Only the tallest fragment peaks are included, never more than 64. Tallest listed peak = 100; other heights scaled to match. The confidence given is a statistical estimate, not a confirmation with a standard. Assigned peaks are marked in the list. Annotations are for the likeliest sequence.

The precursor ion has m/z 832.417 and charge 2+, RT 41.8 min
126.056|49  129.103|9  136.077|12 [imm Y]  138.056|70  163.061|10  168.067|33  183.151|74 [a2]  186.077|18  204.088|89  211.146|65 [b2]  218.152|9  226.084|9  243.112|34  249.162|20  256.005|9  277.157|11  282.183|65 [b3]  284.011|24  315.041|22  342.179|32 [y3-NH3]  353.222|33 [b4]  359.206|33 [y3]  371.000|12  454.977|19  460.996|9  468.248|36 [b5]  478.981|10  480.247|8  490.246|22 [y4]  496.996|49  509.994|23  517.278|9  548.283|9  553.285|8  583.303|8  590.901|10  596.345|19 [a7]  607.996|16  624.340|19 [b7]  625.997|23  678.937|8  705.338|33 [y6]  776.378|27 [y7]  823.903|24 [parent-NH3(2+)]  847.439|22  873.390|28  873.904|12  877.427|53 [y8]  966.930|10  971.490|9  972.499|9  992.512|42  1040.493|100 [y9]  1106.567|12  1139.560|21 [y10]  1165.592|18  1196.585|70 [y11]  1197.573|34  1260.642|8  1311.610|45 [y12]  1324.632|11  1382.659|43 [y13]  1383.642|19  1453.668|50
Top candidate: PLAADGVYTASQMPSR
ID confidence: 0.99
Not ruled out: none
Mods: none; Elemental formula: C71H114N20O24S; Monoisotopic mass: 1662.8036 Da; Source protein: Cyclic AMP-responsive element-binding protein 3-like protein 1 (CREB3L1, Q96BA8); Position in protein: 408-423; Order taken from the database: P1-L2, S11-Q12, P14-R16

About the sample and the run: This one is from Homo sapiens. Peptide fragmentation: HCD.